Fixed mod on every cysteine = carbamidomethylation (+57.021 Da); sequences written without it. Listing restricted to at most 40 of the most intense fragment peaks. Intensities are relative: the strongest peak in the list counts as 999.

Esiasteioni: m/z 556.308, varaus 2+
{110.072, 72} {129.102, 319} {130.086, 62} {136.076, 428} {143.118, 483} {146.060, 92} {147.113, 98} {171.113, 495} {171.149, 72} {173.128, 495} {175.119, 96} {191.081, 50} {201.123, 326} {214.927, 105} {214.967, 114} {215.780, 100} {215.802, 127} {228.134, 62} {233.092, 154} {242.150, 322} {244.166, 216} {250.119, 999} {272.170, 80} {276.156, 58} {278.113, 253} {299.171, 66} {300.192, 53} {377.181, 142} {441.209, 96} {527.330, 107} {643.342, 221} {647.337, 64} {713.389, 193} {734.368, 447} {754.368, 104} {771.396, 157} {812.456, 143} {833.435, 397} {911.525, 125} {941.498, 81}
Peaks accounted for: y1 at 147.113; y2 at 244.166; y6 at 643.342; y7 at 771.396; y9 at 941.498; b2 at 171.113; b3 at 242.150; y1-H2O at 129.102; y1-NH3 at 130.086; y7-NH3 at 754.368; a2 at 143.118; internal AVQ at 299.171
Top candidate: AVAVQAEAQPK
Estimated probability: 0.99
PTMs: none
Molecular formula: C48H82N14O16
Calculated monoisotopic mass: 1110.6033 Da
Bond coverage: 6 of 10
Neutral mass: 1110.601 Da
Specificity: one end was not made by the enzyme

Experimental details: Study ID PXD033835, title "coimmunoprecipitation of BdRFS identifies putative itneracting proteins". Origin (species): Brachypodium distachyon. Experimental condition: material: leaf; health: healthy; extract: co-immunoprecipitation eluate, in-gel trypsin digest. Digestion enzyme: trypsin. The instrument used was Q Exactive HF. Fragment peaks have been charge-reduced to 1+ wherever their charge could be determined.